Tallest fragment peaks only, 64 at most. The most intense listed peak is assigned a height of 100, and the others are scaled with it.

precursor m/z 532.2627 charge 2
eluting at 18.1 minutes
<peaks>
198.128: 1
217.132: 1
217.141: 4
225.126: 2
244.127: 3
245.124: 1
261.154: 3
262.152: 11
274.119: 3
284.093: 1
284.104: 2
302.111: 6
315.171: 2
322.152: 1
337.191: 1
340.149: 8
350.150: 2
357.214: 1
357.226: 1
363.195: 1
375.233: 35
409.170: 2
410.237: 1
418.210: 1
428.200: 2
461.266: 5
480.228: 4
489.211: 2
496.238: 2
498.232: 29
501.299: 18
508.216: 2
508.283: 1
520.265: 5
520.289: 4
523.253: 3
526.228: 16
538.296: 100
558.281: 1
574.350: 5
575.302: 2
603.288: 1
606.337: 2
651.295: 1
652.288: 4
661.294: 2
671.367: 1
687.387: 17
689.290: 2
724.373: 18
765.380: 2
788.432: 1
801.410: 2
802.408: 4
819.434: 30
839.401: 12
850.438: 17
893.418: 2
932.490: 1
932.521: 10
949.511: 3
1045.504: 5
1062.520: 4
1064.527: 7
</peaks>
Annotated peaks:
245.124	y2-NH3
262.152	y2
274.119	internal DW-CO
302.111	internal DW
322.152	internal WY-CO
340.149	b3
350.150	internal WY
357.226	y3-H2O
375.233	y3
498.232	a4
508.216	b4-H2O
520.289	y4-H2O
523.253	parent-H2O²⁺
526.228	b4
538.296	y4
661.294	a5
689.290	b5
724.373	y5
839.401	y6
Peptide: (-18.01)-EIDWYLSR (confidence 75%)
Observed mass: 1062.511 Da

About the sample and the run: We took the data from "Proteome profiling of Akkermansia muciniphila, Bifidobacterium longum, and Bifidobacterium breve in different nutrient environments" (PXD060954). Species: Akkermansia muciniphila ATCC BAA-835. Sample conditions: strain: ATCC BAA-835; treatment: monoculture; medium: BHI base medium; material: cell pellet; time: 24 h. Protease for the digest: trypsin. MS/MS acquired on timsTOF Pro.